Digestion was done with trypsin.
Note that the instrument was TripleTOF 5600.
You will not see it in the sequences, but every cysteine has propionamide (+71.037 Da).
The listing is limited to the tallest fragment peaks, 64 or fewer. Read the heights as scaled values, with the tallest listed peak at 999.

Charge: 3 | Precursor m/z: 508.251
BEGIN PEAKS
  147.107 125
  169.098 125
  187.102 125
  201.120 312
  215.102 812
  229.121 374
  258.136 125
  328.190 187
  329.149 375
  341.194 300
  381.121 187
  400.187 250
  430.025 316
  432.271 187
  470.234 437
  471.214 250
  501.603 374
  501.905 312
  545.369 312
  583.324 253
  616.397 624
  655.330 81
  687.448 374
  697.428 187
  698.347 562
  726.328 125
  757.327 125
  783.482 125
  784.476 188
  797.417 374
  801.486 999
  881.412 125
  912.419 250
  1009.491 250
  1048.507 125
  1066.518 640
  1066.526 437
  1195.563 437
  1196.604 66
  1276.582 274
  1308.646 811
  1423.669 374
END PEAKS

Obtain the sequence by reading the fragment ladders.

The precursor ion at m/z 508.251 carries charge 3+, so its neutral mass is 1521.731 Da.

y series, reading in from the C-terminus, initial value water plus a proton (19.018):
y? 341.194: +322.176 = an unread stretch
y? 470.234: +129.040 = E
y? 583.324: +113.090 = L/I
y? 698.347: +115.023 = D
y? 797.417: +99.070 = V
y? 1009.491: +212.074 = possibly D + P
y? 1066.518: +57.027 = G
y? 1195.563: +129.045 = E
y? 1308.646: +113.083 = L/I
y? 1423.669: +115.023 = D
Taking the last y ion from MH+ leaves 99.07 = V

b ladder (N-terminus first), start = proton (1.007):
b2 215.102: +214.095 = possibly D + V
b3 328.190: +113.088 = L/I
b? 726.328: +398.138 = an unread stretch

Sequence with mass gaps: VDLEG<212.074>VDLE<322.176>. L = Leu or Ile.

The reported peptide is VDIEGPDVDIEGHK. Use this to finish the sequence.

PD accounts for the 212.074 gap (calc. 212.080).
GHK accounts for the 322.176 gap (calc. 322.175).
Its calculated mass is 1521.731 Da, and the precursor gives 1521.731.

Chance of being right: 0.99
Identified fragments: {"215.10": "b2", "229.12": "internal DI", "328.19": "b3", "341.19": "y3", "470.23": "y4", "583.32": "y5", "698.35": "y6", "726.33": "b7", "797.42": "y7", "1009.49": "y9", "1048.51": "y10-H2O", "1066.52": "y10", "1195.56": "y11", "1308.65": "y12", "1423.67": "y13"}